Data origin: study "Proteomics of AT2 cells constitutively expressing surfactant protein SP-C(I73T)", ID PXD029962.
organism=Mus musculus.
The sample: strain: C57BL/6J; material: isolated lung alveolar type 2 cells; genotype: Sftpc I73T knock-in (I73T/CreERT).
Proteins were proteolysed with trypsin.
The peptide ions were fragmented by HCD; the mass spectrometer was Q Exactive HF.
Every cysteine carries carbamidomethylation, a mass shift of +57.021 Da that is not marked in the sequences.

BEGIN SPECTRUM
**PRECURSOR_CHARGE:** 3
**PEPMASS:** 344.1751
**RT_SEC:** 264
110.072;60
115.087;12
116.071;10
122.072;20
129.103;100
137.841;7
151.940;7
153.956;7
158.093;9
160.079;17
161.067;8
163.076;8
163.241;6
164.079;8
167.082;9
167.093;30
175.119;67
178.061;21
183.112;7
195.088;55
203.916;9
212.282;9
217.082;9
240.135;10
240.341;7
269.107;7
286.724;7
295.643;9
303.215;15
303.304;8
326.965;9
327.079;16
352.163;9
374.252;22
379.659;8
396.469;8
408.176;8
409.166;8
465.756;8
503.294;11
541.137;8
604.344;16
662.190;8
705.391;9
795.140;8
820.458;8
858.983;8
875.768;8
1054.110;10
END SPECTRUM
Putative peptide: GHMTTEAKR [0.99]
PTMs: none
Molecular formula: C41H71N15O14S
Theoretical neutral mass: 1029.5026 Da
Precursor neutral mass: 1029.503 Da
Order not shown by the fragments: G1-H2
Annotated peaks:
  175.119 y1+ +R
  303.215 y2+ +K
  374.252 y3+ +A
  503.294 y4+ +E
  604.344 y5+ +T
  705.391 y6+ +T
  195.088 b2+ +GH
  158.093 y1-NH3+
  409.166 b4-H2O+
  167.093 a2+
  269.107 int(HM)
  110.072 immonium H